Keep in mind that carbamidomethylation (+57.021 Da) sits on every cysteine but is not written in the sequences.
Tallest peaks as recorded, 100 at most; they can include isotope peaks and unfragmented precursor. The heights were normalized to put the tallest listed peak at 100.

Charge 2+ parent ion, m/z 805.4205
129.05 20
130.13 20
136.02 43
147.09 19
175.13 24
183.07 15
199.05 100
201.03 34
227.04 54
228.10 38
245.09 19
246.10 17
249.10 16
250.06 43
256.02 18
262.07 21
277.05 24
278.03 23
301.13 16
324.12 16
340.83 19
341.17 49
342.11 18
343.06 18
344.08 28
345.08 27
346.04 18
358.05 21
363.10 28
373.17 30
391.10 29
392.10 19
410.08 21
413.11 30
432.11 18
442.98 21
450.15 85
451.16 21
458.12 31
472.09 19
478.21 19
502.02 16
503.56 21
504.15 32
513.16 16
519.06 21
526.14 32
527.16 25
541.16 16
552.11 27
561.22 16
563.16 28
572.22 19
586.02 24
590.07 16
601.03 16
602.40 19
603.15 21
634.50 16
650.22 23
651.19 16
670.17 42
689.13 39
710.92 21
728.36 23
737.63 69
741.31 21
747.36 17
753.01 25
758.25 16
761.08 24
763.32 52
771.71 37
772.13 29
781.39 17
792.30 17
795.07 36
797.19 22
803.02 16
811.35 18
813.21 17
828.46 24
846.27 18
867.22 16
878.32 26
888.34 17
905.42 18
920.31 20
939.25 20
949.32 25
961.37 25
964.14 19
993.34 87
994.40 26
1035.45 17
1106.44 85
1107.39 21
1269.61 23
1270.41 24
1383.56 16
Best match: LLNYLDDLSISTDK
Chance of being right: 0.99
Explained intensity: 34% | Cleavages seen: 12 of 13 | Protein match: Nuclease SbcCD subunit C (Tery_1931, Q113Y8) | Observed mass: 1608.826 Da | Order not fixed by the main ion series: none
Matched peaks: y1 (147.09), y2 (262.07), y3 (363.10), y4 (450.15), y5 (563.16), y6 (650.22), y7 (763.32), y8 (878.32), y9 (993.34), y10 (1106.44), y11 (1269.61), y12 (1383.56), b2 (227.04), b3 (341.17), b4 (504.15), y1-H2O (129.05), y4-H2O (432.11), b3-NH3 (324.12), a2 (199.05), imm. Y (136.02), y4+i (451.16), y9+i (994.40), y10+i (1107.39)

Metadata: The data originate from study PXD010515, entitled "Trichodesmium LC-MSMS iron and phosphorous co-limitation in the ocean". The sample material stems from Trichodesmium erythraeum IMS101. Conditions of this sample: strain: IMS101. The proteins were cleaved with trypsin. Acquisition instrument: Orbitrap Fusion. Expect fragment mass errors of up to 0.5 m/z.